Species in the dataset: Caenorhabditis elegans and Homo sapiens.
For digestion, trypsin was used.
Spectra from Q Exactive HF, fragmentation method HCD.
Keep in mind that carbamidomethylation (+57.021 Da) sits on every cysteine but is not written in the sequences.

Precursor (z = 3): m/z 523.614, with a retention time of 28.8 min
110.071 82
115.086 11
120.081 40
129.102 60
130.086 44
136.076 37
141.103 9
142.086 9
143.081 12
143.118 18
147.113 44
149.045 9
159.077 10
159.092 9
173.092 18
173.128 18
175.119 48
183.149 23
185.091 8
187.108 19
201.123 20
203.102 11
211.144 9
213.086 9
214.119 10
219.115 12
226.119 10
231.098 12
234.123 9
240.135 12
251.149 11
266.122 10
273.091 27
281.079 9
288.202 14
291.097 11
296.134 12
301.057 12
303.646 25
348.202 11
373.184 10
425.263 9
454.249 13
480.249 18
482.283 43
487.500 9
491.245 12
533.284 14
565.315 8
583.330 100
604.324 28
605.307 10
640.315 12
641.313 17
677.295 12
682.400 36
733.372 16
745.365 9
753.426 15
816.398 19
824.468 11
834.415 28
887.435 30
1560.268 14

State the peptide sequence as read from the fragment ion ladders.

The neutral mass of the precursor (m/z 523.614, 3+) is 1567.820 Da.

y ladder as read from the C-terminus, with water plus a proton (19.018) as the base:
y1 175.119: +156.101 = R
y2 288.202: +113.083 = L/I
y3 425.263: +137.061 = H
y4 482.283: +57.020 = G
y5 583.330: +101.047 = T
y6 682.400: +99.070 = V
y7 753.426: +71.026 = A
y8 824.468: +71.042 = A
Delta mass, final y ion to intact peptide (MH+): 744.36 = an unread stretch

The b ions, taken from the N-terminus, build up from a proton (1.007):
b2 211.144: +210.137 = maybe L/I + P; order not shown
b3 348.202: +137.058 = H
b5 533.284: +185.082 = maybe A + N, or G + Q; order not shown
b7 745.365: +212.081 = maybe D + P; order not shown
b8 816.398: +71.033 = A
b9 887.435: +71.037 = A

From these steps alone: <210.137>H<185.082><212.081>AAVTGHLR. Any L could be I.

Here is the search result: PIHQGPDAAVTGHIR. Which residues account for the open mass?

210.137: PI, 210.137 by calculation
185.082: QG, 185.080 by calculation
212.081: PD, 212.080 by calculation
Total: 1567.822 Da calculated, 1567.820 Da from the precursor.

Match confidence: firm
Peak annotations:
imm(H) 110.071
y1 175.119
a2 183.149
b2 211.144
y2 288.202
int(TGH) 296.134
b3 348.202
b7²⁺ 373.184
y3 425.263
y4 482.283
b5 533.284
y5-H2O 565.315
y5 583.330
b13²⁺ 641.313
y6 682.400
b7 745.365
y7 753.426
b8 816.398
y8 824.468
b9 887.435